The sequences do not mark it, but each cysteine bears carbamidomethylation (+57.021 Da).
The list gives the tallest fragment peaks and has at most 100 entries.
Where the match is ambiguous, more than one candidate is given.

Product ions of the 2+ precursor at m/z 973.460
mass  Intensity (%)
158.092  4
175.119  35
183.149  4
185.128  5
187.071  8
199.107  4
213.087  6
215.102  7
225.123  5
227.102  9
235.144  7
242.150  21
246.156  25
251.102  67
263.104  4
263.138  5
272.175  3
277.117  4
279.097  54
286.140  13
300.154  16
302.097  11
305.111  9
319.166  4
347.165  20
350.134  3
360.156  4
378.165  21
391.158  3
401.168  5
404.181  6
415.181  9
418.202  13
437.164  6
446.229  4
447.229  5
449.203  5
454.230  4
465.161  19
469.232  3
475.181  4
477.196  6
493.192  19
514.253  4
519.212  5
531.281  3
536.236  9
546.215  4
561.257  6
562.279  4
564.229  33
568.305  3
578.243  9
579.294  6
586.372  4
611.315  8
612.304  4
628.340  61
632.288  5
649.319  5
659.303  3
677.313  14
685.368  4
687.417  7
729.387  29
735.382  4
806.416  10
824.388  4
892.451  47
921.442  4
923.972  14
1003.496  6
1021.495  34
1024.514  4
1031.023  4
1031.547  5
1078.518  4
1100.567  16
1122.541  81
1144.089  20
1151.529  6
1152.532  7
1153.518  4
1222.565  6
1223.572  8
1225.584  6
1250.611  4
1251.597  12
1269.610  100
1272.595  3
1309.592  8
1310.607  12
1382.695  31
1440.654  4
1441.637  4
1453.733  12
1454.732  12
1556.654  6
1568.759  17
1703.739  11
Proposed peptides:
1. DYVDALFTEYTPLAGDR - 99%
Modified residues: none | Calculated monoisotopic mass: 1944.9105 Da | Intensity explained: 67% | Source protein: Acetyl-coenzyme A carboxylase carboxyl transferase subunit alpha (accA, Q5LME7) | Protein positions: 74-90 | Taxon: Ruegeria pomeroyi | Order not shown by the fragments: D1-Y2, P12-L13, G15-D16
Explained peaks:
  158.09 y1-NH3
  175.12 y1
  185.13 int. AL
  187.07 int. DA
  199.11 int. TP
  215.10 int. VD
  235.14 int. YV-CO
  251.10 a2
  263.14 int. YV
  279.10 b2
  286.14 int. VDA
  300.15 int. DAL
  347.17 y3
  360.16 b3-H2O
  378.17 b3
  418.20 y4
  449.20 int. YVDA
  454.23 int. PLAGD
  475.18 b4-H2O
  493.19 b4
  536.24 a5
  546.22 b5-H2O
  564.23 b5
  611.32 y6-NH3
  628.34 y6
  649.32 a6
  659.30 b6-H2O
  677.31 b6
  729.39 y7
  824.39 b7
  892.45 y8
  1021.50 y9
  1122.54 y10
  1251.60 y11-H2O
  1269.61 y11
  1382.70 y12
  1453.73 y13
  1454.73 y13 M+1
  1568.76 y14
Apparently also in the isolation window: LQFDMSAETDAGVAFDAR (2+), giving b2 242.15, y2 246.16, y7 735.38, y8 806.42, y9 921.44, y11 1151.53, y12 1222.57, y13 1309.59

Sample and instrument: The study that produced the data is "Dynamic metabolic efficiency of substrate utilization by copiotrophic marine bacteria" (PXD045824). The study's record names Alteromonas macleodii and Ruegeria pomeroyi DSS-3. The sample: strain: DSS-3; material: cells; medium: acetate. Peptides were generated by digestion with trypsin. Run on Orbitrap Fusion.